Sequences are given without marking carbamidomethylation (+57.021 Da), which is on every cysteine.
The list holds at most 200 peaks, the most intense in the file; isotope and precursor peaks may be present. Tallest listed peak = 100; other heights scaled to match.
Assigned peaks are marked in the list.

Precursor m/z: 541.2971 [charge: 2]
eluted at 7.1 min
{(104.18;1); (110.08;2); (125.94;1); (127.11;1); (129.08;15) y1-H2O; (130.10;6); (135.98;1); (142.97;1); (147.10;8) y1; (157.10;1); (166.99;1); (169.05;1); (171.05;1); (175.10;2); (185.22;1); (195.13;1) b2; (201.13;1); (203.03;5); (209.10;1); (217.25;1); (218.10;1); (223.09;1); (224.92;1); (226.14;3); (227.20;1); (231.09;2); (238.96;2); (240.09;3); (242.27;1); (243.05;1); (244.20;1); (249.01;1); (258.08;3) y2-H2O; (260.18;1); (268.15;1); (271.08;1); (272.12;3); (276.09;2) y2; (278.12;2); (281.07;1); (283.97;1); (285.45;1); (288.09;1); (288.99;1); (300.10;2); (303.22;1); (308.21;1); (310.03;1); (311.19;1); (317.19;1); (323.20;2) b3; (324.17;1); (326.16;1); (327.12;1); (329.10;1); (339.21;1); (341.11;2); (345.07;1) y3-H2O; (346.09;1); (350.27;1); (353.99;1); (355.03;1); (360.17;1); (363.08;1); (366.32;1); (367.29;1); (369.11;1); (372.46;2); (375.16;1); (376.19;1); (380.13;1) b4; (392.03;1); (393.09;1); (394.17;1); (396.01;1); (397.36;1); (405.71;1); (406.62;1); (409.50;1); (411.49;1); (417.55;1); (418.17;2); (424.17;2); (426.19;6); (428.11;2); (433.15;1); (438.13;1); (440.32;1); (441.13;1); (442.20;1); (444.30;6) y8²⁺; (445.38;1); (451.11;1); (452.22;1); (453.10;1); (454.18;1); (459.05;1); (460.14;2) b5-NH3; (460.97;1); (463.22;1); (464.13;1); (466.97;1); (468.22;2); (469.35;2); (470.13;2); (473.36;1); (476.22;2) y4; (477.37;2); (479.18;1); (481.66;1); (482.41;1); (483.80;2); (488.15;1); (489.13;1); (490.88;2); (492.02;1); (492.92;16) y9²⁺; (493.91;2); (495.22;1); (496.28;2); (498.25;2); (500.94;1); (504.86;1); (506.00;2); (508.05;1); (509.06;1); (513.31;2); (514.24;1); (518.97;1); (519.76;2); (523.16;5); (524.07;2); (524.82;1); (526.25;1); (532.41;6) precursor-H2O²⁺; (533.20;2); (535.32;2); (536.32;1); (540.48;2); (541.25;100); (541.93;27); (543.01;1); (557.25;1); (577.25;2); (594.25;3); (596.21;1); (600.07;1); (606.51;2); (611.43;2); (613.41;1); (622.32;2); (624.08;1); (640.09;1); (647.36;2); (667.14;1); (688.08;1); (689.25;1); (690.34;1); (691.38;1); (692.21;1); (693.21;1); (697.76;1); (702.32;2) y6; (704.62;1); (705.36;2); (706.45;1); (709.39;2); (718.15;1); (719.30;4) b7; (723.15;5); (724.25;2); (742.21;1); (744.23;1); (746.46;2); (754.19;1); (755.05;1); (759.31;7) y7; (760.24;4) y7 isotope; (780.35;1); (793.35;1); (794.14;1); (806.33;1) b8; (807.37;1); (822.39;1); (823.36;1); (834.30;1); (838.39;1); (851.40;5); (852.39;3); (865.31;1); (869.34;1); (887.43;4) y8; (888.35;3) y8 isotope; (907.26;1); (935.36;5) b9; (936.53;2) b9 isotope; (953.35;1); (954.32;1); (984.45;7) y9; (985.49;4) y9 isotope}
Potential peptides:
- PPKGPEISEK [0.99]
Mods: none
Elemental formula: C48H80N12O16
Theoretical neutral mass: 1080.5815 Da
Share of listed intensity explained: 22%
Backbone bonds with an ion: 8 of 9
Protein match: Titin (TTN, Q8WZ42)
Residues: 11366-11375
Order not shown by the fragments: P5-E6

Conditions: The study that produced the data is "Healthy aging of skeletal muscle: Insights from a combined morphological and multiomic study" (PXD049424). Sample origin: Homo sapiens. Sample conditions: material: skeletal muscle biopsy; clinical group: healthy (no neuromuscular disorder); extract: whole tissue protein lysate, tryptic digest. The protease here was trypsin. Recorded with HCD fragmentation (instrument: Orbitrap Fusion Lumos). Fragment m/z values are accurate only to about 0.5.